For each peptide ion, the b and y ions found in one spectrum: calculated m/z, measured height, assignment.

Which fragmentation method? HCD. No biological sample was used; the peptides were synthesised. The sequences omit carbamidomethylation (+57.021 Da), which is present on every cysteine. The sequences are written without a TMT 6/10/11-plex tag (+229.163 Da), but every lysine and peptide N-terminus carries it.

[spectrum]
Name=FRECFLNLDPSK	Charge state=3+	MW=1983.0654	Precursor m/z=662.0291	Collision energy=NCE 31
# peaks
280.684 : 13 = y3^2+
331.695 : 2 = b3^2+
338.197 : 1 = y4^2+
376.276 : 7 = y1
411.710 : 1 = b4^2+
463.308 : 7 = y2
485.244 : 3 = b5^2+
541.786 : 6 = b6^2+
560.361 : 74 = y3
598.808 : 21 = b7^2+
655.350 : 10 = b8^2+
675.387 : 12 = y4
712.863 : 100 = b9^2+
788.472 : 3 = y5
902.514 : 4 = y6
969.481 : 1 = b5
1082.565 : 2 = b6
1196.608 : 4 = b7
1309.693 : 1 = b8
1424.719 : 8 = b9

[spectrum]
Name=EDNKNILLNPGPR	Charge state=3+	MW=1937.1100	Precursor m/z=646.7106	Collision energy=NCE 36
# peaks
175.119 : 16 = y1
272.172 : 8 = y2
329.193 : 5 = y3
359.213 : 23 = b1
426.246 : 57 = y4
473.274 : 18 = b4^2+
474.240 : 85 = b2
530.295 : 75 = b5^2+
540.289 : 25 = y5
586.837 : 84 = b6^2+
588.283 : 8 = b3
643.379 : 95 = b7^2+
653.373 : 30 = y6
675.925 : 11 = y10^2+
699.922 : 61 = b8^2+
732.946 : 92 = y11^2+
756.943 : 100 = b9^2+
766.457 : 39 = y7
790.460 : 26 = y12^2+
805.469 : 3 = b10^2+
833.980 : 15 = b11^2+
879.541 : 15 = y8
882.506 : 36 = b12^2+
993.584 : 18 = y9
1059.583 : 3 = b5
1172.668 : 3 = b6
1285.752 : 3 = b7
1512.879 : 2 = b9

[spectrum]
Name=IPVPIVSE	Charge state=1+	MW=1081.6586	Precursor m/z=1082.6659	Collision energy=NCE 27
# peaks
334.161 : 5 = y3
343.254 : 71 = b1
440.307 : 9 = b2
539.375 : 100 = b3
544.298 : 63 = y5
636.428 : 2 = b4
643.366 : 2 = y6
740.419 : 76 = y7
749.512 : 29 = b5
848.581 : 30 = b6
935.613 : 11 = b7

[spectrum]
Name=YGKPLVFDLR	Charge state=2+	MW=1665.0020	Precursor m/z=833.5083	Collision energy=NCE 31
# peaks
175.119 : 9 = y1
288.203 : 100 = y2
393.234 : 4 = b1
403.230 : 1 = y3
509.328 : 1 = b5^2+
550.298 : 1 = y4
558.863 : 2 = b6^2+
632.397 : 2 = b7^2+
637.395 : 3 = y9^2+
689.910 : 8 = b8^2+
746.452 : 3 = b9^2+
807.513 : 14 = b3
859.504 : 9 = y7
1017.650 : 2 = b5
1116.718 : 3 = b6
1263.786 : 1 = b7
1273.783 : 5 = y9
1378.813 : 61 = b8
1491.898 : 3 = b9

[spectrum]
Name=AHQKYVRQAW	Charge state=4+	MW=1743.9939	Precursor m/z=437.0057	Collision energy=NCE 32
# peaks
205.097 : 16 = y1
219.637 : 28 = b2^2+
276.134 : 4 = y2
283.666 : 40 = b3^2+
301.207 : 51 = b1
308.532 : 39 = b4^3+
362.887 : 12 = b5^3+
395.910 : 4 = b6^3+
436.586 : 19 = y8^3+
438.266 : 100 = b2
447.943 : 36 = b7^3+
462.295 : 19 = b4^2+
490.630 : 37 = b8^3+
514.309 : 40 = b9^3+
543.827 : 11 = b5^2+
560.294 : 31 = y4
566.325 : 4 = b3
590.345 : 91 = y7^2+
593.361 : 9 = b6^2+
654.375 : 73 = y8^2+
659.362 : 35 = y5
822.426 : 70 = y6

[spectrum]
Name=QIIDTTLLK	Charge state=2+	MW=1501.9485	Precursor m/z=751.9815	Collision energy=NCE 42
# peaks
358.229 : 100 = b1
376.276 : 51 = y1
471.313 : 46 = b2
489.360 : 28 = y2
584.397 : 15 = b3
602.444 : 12 = y3
699.424 : 35 = b4
703.492 : 8 = y4
800.472 : 10 = b5
804.539 : 16 = y5
901.519 : 13 = b6
919.566 : 10 = y6
1014.603 : 7 = b7
1032.650 : 8 = y7
1127.687 : 3 = b8
1145.734 : 4 = y8

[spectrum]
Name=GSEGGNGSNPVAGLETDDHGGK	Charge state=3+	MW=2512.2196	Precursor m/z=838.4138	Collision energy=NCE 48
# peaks
287.192 : 16 = b1
314.192 : 10 = y4^2+
374.224 : 24 = b2
376.276 : 23 = y1
433.297 : 35 = y2
490.319 : 100 = y3
503.266 : 51 = b3
560.288 : 31 = b4
617.309 : 50 = b5
627.378 : 43 = y4
731.352 : 36 = b6
742.405 : 15 = y5
788.374 : 34 = b7
875.406 : 28 = b8
958.479 : 8 = y7
989.449 : 81 = b9

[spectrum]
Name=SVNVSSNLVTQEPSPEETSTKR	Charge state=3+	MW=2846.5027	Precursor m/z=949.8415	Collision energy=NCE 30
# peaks
175.119 : 10 = y1
266.692 : 1 = y2^2+
317.202 : 8 = b1
360.732 : 2 = y4^2+
411.256 : 8 = y5^2+
416.271 : 9 = b2
475.777 : 8 = y6^2+
530.314 : 17 = b3
532.377 : 2 = y2
588.825 : 26 = y8^2+
629.382 : 29 = b4
632.341 : 4 = y9^2+
680.867 : 86 = y10^2+
716.414 : 17 = b5
720.457 : 3 = y4
745.388 : 9 = y11^2+
803.446 : 13 = b6
809.418 : 8 = y12^2+
821.504 : 7 = y5
859.942 : 19 = y13^2+
909.476 : 9 = y14^2+
917.489 : 65 = b7
966.018 : 4 = y15^2+
1023.039 : 2 = y16^2+
1030.573 : 47 = b8
1066.555 : 3 = y17^2+
1079.589 : 2 = y7
1110.071 : 10 = y18^2+
1129.641 : 35 = b9
1159.605 : 7 = y19^2+
1176.642 : 23 = y8
1216.627 : 5 = y20^2+
1230.689 : 13 = b10
1263.674 : 11 = y9
1266.161 : 3 = y21^2+
1337.203 : 9 = b21^2+
1358.748 : 6 = b11
1360.727 : 100 = y10
1487.790 : 19 = b12
1489.770 : 15 = y11
1617.828 : 7 = y12
1718.876 : 18 = y13
1817.944 : 3 = y14
1897.970 : 1 = b16

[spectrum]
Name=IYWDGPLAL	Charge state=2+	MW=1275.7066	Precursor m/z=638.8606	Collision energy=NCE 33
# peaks
132.102 : 6 = y1
203.139 : 12 = y2
343.254 : 5 = b1
413.276 : 2 = y4
506.318 : 11 = b2
692.397 : 5 = b3
807.424 : 14 = b4
864.445 : 100 = b5
961.498 : 2 = b6
1074.582 : 13 = b7
1145.619 : 2 = b8

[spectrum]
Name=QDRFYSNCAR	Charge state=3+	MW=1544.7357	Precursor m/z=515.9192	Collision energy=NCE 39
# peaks
120.081 : 79 = F immonium
175.119 : 99 = y1
246.156 : 17 = y2
260.618 : 1 = y4^2+
304.134 : 2 = y5^2+
315.182 : 68 = b3^2+
358.229 : 33 = b1
385.666 : 2 = y6^2+
388.716 : 10 = b4^2+
406.187 : 23 = y3
470.248 : 27 = b5^2+
473.256 : 77 = b2
513.764 : 30 = b6^2+
520.230 : 42 = y4
537.251 : 96 = y8^2+
570.785 : 86 = b7^2+
594.764 : 11 = y9^2+
607.262 : 100 = y5
650.801 : 41 = b8^2+
686.319 : 27 = b9^2+
770.325 : 44 = y6
917.393 : 26 = y7
1140.564 : 1 = b7
1188.521 : 1 = y9

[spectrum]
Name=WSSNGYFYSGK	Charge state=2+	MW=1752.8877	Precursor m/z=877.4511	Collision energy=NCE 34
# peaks
376.276 : 37 = y1
416.250 : 100 = b1
433.297 : 65 = y2
503.282 : 50 = b2
520.329 : 92 = y3
590.314 : 28 = b3
683.393 : 80 = y4
704.357 : 40 = b4
761.378 : 40 = b5
830.461 : 72 = y5
924.441 : 68 = b6
993.524 : 22 = y6
1050.546 : 39 = y7
1071.510 : 48 = b7
1164.589 : 25 = y8
1234.573 : 36 = b8
1251.621 : 38 = y9
1321.605 : 13 = b9
1338.653 : 75 = y10
1378.627 : 10 = b10